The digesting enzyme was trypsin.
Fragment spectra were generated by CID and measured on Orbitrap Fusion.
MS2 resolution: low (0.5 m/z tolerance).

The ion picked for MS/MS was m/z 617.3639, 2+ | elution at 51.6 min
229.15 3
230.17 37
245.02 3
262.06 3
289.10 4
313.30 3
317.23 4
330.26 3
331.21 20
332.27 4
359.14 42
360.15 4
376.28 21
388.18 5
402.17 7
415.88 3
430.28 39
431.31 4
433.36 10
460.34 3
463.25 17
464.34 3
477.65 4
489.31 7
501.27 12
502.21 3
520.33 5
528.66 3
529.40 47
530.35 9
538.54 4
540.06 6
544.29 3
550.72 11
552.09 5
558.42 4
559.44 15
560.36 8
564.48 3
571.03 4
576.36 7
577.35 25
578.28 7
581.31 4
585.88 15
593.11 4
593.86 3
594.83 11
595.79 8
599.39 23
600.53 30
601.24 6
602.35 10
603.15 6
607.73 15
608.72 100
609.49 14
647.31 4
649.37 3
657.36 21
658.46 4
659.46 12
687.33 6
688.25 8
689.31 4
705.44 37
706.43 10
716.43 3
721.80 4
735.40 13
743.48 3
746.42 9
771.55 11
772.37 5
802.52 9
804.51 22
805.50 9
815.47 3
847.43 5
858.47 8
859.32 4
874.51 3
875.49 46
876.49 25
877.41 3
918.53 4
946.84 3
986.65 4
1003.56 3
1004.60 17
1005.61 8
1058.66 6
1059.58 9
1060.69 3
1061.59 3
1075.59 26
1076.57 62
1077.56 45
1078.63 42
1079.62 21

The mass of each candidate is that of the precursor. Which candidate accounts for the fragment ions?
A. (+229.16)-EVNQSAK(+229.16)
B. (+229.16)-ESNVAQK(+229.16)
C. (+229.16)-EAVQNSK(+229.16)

The answer is C. For the b and y ions, the match counts are 4 for A, 6 for B and 12 for C.

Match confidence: very strong
Peak identities:
608.72,p-H2O^2+
529.40,b3
875.49,y6
359.14,b1
430.28,b2
705.44,y4
876.49,y6 iso1
577.35,y3
804.51,y5
657.36,b4
376.28,y1
331.21,a1
463.25,y2
501.27,a3
771.55,b5
706.43,y4 iso1
805.50,y5 iso1
530.35,b3 iso1
402.17,a2
578.28,y3 iso1
687.33,y4-H2O
772.37,b5 iso1
658.46,b4 iso1
360.15,b1 iso1
431.31,b2 iso1
464.34,y2 iso1